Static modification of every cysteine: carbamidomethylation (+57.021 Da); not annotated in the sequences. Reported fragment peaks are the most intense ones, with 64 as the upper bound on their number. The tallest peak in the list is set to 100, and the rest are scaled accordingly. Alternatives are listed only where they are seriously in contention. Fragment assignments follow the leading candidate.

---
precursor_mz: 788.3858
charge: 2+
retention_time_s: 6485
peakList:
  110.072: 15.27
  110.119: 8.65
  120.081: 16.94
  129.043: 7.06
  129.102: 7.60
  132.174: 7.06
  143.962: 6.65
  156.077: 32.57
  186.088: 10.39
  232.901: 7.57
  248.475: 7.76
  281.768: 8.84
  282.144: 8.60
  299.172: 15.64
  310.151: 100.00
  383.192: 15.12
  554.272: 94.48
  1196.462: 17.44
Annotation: 110.072 is immonium H, 120.081 is immonium F, 156.077 is y1, 186.088 is b2, 282.144 is b3-17, 299.172 is b3, 310.151 is y3, 383.192 is b4-17, 554.272 is y5
Top hit: QGITCYSLVPFPGH
Confidence in the match: fairly confident
PTMs: only the fixed ones; Formula: C72H106N18O20S; Explained intensity: 80%; Bonds covered: 5 of 13; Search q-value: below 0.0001; Measured neutral mass: 1574.757 Da

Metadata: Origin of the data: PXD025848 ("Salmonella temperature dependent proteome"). The origin of the sample is Salmonella enterica subsp. enterica serovar Typhimurium str. 14028S. The sample: strain: 14028s (NCTC 12023); genotype: wild type; material: whole cell lysate; treatment: growth temperature 20 °C; medium: LB medium. Digestion of the proteins employed trypsin. Note that the instrument was Q Exactive.